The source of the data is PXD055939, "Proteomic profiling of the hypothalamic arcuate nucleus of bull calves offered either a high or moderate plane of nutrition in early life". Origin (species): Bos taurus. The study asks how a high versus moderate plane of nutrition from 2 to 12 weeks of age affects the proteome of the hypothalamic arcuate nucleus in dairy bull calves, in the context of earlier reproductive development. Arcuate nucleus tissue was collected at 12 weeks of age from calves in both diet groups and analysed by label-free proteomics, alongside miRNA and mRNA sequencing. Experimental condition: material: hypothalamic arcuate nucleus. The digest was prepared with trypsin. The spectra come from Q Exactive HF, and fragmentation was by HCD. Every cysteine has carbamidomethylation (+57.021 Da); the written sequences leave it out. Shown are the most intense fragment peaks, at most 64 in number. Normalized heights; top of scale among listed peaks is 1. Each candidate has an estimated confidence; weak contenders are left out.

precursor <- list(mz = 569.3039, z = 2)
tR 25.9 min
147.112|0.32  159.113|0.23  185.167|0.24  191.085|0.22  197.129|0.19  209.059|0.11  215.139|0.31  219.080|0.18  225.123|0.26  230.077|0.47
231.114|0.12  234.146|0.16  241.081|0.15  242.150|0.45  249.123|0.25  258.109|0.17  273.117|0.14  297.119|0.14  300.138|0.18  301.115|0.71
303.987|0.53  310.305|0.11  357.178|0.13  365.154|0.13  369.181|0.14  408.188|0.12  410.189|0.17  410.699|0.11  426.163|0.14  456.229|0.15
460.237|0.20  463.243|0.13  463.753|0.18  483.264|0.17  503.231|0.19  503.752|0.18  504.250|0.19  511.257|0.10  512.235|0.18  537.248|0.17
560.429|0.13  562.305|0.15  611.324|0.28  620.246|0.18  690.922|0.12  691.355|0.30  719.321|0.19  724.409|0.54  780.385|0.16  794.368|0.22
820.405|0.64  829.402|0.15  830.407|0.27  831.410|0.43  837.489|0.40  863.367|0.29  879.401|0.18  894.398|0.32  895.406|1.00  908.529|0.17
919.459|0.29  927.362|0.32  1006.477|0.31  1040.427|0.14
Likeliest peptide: DNALIQHAGAK
ID confidence: almost certain
Other candidates: none close
PTMs: none
Molecular formula: C48H80N16O16
Share of listed intensity explained: 20%
Bonds covered: 6 of 10
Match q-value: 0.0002
Precursor neutral mass: 1136.593 Da
Order taken from the database: D1-N2, H7-A10
Interpreted peaks: 147.112 y1, 230.077 b2, 273.117 a3, 301.115 b3, 483.264 y5, 611.324 y6, 724.409 y7, 837.489 y8, 908.529 y9